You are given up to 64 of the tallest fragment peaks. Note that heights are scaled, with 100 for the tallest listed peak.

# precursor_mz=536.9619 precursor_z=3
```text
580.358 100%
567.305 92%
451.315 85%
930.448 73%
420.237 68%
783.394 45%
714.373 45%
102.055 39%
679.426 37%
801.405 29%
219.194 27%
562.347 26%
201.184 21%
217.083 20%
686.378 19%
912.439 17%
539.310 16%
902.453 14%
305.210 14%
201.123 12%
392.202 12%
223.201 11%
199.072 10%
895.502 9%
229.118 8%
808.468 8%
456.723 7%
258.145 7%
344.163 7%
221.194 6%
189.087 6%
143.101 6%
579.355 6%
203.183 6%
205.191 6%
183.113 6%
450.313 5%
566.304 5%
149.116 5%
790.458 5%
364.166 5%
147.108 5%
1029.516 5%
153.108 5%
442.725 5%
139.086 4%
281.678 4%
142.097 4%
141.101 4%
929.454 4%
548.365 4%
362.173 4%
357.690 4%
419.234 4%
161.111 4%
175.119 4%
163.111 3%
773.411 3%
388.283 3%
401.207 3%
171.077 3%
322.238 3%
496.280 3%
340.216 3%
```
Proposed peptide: (itraq8)-DFFSEVQ(deam)K(itraq8) (0.99)
Modifications: an iTRAQ 8-plex tag on the N-terminus, deamidation on Q7 and an iTRAQ 8-plex tag on K8 | Molecular formula: C60[13C]14H113N15[15N]2O22 | Calculated mass: 1607.8656 Da | Error: -1.1 ppm | Bond coverage: 7 of 7 | Protein: Transketolase (PTTT1_LOCUS46362, A0A8J9SVE5) | Protein positions: 311-318 | Taxon: Phaeodactylum tricornutum
Peak labels: E immonium (102.055), int(SE-28) (189.087), int(SE-18) (199.072), int(EV-28) (201.123), int(SE) (217.083), int(EV) (229.118), tag ion (305.210), y3(2+) (340.216), b1 (420.237), y1 (451.315), a2 (539.310), y2-18 (562.347), b2 (567.305), y2 (580.358), y3 (679.426), a3 (686.378), b3 (714.373), a4 (773.411), b4-18 (783.394), y4-18 (790.458), b4 (801.405), y4 (808.468), y5 (895.502), a5 (902.453), b5-18 (912.439), b5 (930.448), b6 (1029.516)

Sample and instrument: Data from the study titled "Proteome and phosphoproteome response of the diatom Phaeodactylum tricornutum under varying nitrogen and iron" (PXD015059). The specimen is from Phaeodactylum tricornutum. The protease used was trypsin. Run on LTQ Orbitrap Velos.